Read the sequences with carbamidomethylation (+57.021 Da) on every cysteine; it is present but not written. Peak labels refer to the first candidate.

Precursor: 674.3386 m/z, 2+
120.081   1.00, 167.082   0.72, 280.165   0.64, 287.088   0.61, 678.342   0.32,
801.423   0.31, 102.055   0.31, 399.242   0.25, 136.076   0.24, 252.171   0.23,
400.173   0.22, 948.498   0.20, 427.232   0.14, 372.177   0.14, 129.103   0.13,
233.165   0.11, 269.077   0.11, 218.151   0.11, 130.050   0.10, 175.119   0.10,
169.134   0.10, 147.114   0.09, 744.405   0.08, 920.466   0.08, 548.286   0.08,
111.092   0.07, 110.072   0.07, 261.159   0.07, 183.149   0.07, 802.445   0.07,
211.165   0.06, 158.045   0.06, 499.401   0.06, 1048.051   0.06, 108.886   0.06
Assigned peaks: {"147.114": "y1+ +K", "218.151": "y2+ +A", "548.286": "y5+ +CAV", "744.405": "y7+ +PV", "801.423": "y8+ +G", "948.498": "y9+ +F", "158.045": "b1+ +[+27.9949]-E", "287.088": "b2+ +E", "400.173": "b3+ +I", "129.103": "y1-H2O+", "269.077": "b2-H2O+", "130.050": "a1+", "372.177": "a3+", "233.165": "int. IF-CO", "261.159": "int. IF", "102.055": "immonium E", "120.081": "immonium F"}
Rank 1: [+27.9949]-EEIFGPVCAVAK
Match probability: 0.85
Alternative assignments: other 0.15
PTMs: formylation on the N-terminus
Intensity explained: 53%
Backbone bonds with an ion: 8 of 11
Protein match: Aldehyde dehydrogenase (SMACR_08869, A0A8S8ZEQ2)
Organism: Sordaria macrospora
Neutral mass: 1346.663 Da

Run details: The material is from Sordaria macrospora. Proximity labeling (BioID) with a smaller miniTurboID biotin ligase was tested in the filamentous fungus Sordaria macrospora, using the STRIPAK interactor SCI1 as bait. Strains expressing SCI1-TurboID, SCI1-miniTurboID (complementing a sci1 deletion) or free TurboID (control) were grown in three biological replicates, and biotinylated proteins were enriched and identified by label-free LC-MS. Mycelium grown 3 days in BMM, biotin pulse; lysis, Strep-Tactin affinity capture of biotinylated proteins, SDS-PAGE, in-gel trypsin digestion, C18 StageTips; nanoLC C18 on Q Exactive HF, data-dependent top10 HCD; MaxQuant LFQ. Experimental condition: material: mycelium, biotin affinity-enriched proteins; medium: Biomalt maize medium. Peptides were produced with trypsin as the protease. Spectra were acquired on Q Exactive HF. Note that fragments of known charge are reported as if singly charged.